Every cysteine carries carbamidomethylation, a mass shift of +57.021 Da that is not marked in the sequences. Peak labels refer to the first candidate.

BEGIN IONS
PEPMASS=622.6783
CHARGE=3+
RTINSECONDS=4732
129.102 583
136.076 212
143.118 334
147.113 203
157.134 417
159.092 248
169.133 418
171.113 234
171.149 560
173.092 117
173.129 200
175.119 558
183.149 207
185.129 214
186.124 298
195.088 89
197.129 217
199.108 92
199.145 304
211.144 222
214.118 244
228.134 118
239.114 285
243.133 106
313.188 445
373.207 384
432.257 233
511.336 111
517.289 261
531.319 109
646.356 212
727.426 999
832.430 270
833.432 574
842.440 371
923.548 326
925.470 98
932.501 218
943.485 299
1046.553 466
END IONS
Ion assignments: 175.119: y1 +R; 517.289: y4 +GWV; 727.426: y6 +PL; 923.548: y8 +PV; 511.336: b5; 842.440: b8 +TDD; 943.485: b9 +T; 925.470: b9-H2O; 159.092: immonium W
First choice: RALGLTDDTPVPLGWVR - 0.90
Mods: none
Formula: C84H136N24O24
Theoretical neutral mass: 1865.0159 Da
Precursor error: -1.5 ppm
Bond coverage: 6 of 16
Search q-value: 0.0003
Precursor neutral mass: 1865.013 Da
Looks chimeric with: VVNVWDVVSAR, charge 2, m/z 622.34; its peaks: 199.145: b2; 313.188: b3; 432.257: y4; 646.356: y6; 832.430: y7

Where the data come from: The biological material was derived from Microbacterium sp. The sample: strain: HG3. The proteins had been digested by trypsin. What were the spectra measured on? Q Exactive HF.